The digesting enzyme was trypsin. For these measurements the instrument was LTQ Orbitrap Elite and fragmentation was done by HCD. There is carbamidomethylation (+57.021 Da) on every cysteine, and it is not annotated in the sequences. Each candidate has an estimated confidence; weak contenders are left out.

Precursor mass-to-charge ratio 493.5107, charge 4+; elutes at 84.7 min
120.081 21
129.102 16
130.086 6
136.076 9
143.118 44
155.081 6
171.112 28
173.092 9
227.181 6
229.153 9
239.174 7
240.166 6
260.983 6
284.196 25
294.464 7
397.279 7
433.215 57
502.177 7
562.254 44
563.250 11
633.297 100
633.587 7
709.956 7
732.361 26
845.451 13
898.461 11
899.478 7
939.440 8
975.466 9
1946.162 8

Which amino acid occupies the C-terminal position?
Arginine, R.

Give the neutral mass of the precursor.
The neutral mass is 1970.014 Da, from (m/z − 1.00728) × 4.

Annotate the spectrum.
143.118 a2
171.112 b2
284.196 b3
397.279 b4
433.215 y4
562.254 y5
633.297 y6
732.361 y7
845.451 y8
898.461 b9

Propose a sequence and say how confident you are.
AVILQGSNDVELVAEGNSR (high, 99%)

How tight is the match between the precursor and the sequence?
Theoretical m/z 493.5090; mass error +3.5 ppm.

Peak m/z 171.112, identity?
The signal at m/z 171.112 corresponds to b2, namely the first 2 residues (AV), charge 1+.

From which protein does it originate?
Collagen alpha-2(I) chain (COL1A2, P08123), residues 1289 to 1307.